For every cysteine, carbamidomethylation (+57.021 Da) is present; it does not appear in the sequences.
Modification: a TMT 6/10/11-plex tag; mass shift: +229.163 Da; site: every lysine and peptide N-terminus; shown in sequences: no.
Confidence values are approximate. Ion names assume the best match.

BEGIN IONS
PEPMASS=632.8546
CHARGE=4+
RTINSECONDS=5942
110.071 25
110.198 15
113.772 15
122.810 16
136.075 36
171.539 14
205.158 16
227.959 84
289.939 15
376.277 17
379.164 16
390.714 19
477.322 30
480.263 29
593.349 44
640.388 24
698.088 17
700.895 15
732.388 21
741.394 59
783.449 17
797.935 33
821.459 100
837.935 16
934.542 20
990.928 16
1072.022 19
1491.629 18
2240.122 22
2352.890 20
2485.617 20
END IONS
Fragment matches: 136.08 (imm Y); 376.28 (y1); 477.32 (y2); 480.26 (b2); 593.35 (b3); 640.39 (y3); 732.39 (y11-H2O(2+)); 741.39 (y11(2+)); 797.94 (y12(2+)); 821.46 (b5); 934.54 (b6)
Match: SYLLDLLSSIRDGPEYTK
Estimated probability: 0.90
Other candidates: none in contention
Mass error: -1.8 ppm; Matched intensity: 50%; Cleavages seen: 8 of 17; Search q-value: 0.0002; Neutral mass: 2527.389 Da; Order not shown by the fragments: S1-Y2, L4-D5, S8-E15

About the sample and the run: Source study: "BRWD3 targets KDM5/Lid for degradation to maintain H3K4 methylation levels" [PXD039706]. Sample: Drosophila melanogaster. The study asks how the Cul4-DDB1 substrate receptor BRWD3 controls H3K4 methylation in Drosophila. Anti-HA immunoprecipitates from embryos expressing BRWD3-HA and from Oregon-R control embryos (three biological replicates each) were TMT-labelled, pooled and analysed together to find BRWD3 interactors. The protease here was trypsin. Spectra were acquired by HCD fragmentation; the instrument was Orbitrap Fusion.